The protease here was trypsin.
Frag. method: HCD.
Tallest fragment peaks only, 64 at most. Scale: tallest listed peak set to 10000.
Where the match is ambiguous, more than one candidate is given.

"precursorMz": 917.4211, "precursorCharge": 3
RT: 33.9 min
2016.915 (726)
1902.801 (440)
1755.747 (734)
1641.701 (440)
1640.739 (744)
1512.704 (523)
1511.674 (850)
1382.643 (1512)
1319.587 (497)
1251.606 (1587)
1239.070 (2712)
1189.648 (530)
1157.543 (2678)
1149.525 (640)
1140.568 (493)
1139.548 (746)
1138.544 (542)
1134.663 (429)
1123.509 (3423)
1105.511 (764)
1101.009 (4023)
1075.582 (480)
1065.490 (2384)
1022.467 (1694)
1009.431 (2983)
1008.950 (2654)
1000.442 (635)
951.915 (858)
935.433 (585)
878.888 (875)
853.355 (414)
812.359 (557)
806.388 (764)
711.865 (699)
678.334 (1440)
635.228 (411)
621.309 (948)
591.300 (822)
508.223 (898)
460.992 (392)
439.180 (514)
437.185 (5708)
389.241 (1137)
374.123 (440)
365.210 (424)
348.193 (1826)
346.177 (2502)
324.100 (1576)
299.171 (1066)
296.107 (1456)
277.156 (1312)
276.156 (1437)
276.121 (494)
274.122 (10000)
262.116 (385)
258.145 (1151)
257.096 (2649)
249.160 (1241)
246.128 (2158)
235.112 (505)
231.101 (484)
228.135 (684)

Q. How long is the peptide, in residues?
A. Peptide length = 23 residues.

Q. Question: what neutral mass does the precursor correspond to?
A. Using (m/z − 1.00728) × 3, the mass is 2749.241 Da.

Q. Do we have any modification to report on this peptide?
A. Yes, it carries carbamidomethylation on C2.

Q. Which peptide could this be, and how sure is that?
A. LC(cam)YIALNFDEEMKTSEQSSDIEK - 0.99

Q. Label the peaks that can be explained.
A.
- int. LN, 228.135
- a2, 246.128
- int. YI-28, 249.160
- y2-18, 258.145
- b2, 274.122
- y2, 276.156
- int. YI, 277.156
- int. C(cam)Y-28, 296.107
- int. ALN, 299.171
- int. C(cam)Y, 324.100
- int. YIA, 348.193
- int. DEE, 374.123
- y3, 389.241
- b3, 437.185
- int. C(cam)YIA, 508.223
- y5, 591.300
- b5, 621.309
- y6, 678.334
- y7, 806.388
- y14-17^2, 812.359
- y8, 935.433
- y16^2, 951.915
- y17-17^2, 1000.442
- y17^2, 1008.950
- y9, 1022.467
- y18^2, 1065.490
- y19^2, 1101.009
- y10-18, 1105.511
- y10, 1123.509
- y20^2, 1157.543
- y21^2, 1239.070
- y11, 1251.606
- y12, 1382.643
- y13, 1511.674
- y14, 1640.739
- y15, 1755.747
- y16, 1902.801